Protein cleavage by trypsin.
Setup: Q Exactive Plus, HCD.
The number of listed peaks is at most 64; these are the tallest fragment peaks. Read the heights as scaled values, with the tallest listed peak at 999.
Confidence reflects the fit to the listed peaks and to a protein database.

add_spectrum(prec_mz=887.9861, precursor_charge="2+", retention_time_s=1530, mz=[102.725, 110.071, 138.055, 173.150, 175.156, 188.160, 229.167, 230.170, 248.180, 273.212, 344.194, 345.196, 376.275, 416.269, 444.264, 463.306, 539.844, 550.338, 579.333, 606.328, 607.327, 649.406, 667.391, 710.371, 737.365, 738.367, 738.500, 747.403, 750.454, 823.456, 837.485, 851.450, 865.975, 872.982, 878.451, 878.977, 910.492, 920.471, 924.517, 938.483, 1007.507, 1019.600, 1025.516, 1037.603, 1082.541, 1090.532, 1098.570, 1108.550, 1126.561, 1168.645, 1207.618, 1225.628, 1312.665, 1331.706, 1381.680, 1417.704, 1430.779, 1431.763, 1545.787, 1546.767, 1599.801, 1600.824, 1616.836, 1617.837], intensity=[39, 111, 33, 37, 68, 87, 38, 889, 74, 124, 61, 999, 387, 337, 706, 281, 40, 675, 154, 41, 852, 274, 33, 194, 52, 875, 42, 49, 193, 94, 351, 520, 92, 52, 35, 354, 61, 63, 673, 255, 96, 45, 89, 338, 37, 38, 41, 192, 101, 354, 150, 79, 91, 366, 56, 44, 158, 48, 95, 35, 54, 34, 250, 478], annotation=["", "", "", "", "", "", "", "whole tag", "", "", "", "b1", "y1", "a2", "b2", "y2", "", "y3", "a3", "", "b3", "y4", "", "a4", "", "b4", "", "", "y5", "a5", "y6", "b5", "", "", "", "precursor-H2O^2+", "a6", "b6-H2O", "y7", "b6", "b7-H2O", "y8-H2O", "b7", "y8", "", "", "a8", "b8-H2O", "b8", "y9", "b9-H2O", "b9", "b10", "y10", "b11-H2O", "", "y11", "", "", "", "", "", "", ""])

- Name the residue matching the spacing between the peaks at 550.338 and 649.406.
  The peaks are 99.068 apart, matching valine (V) with residue mass 99.068.

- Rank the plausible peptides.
  [+229.1629]-DVYMLSSTVSSK[+229.1629] (99%)